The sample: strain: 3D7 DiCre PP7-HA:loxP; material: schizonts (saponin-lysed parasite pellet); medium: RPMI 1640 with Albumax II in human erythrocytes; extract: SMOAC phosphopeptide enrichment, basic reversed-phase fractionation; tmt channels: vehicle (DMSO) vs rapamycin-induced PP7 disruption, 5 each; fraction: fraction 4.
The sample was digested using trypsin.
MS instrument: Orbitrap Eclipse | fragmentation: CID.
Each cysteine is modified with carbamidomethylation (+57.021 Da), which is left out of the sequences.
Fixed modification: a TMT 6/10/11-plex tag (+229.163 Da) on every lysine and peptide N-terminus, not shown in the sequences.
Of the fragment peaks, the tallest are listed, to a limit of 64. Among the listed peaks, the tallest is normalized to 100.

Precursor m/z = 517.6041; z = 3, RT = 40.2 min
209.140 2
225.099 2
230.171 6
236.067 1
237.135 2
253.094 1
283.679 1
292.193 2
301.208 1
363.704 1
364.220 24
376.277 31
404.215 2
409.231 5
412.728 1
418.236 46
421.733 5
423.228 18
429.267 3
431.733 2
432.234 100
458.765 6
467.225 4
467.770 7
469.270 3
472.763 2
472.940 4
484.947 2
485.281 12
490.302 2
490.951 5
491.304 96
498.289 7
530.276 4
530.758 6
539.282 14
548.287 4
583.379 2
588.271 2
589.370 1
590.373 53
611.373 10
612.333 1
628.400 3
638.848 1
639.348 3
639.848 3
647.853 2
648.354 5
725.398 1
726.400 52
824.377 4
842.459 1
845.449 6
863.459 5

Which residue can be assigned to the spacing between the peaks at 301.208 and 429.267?
Gap: 128.059 | Match: glutamine (Q) | Residue mass: 128.059

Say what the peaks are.
432.234 (b6-H3PO4++); 491.304 (y2); 590.373 (y3); 726.400 (b5-H3PO4); 376.277 (y1); 364.220 (y4++); 539.282 (b8-H3PO4++); 611.373 (b4-H3PO4); 498.289 (b3-H3PO4); 530.758 (b7++); 230.171 (intact tag); 863.459 (b6-H3PO4); 421.733 (y5++); 824.377 (b5); 469.270 (y6-H2O++); 429.267 (b2); 237.135 (int HV); 225.099 (int DH-CO); 484.947 (prec-H3PO4+++); 588.271 (b8++); 209.140 (int HV-CO); 842.459 (y5); 412.728 (y5-H2O++); 301.208 (b1); 253.094 (int DH)

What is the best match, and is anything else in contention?
AQS[Phospho]IDHVDK
Conf.: almost certain
Competing matches: n/a

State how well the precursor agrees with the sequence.
The calculated m/z comes out at 517.6042, for an error of -0.2 ppm.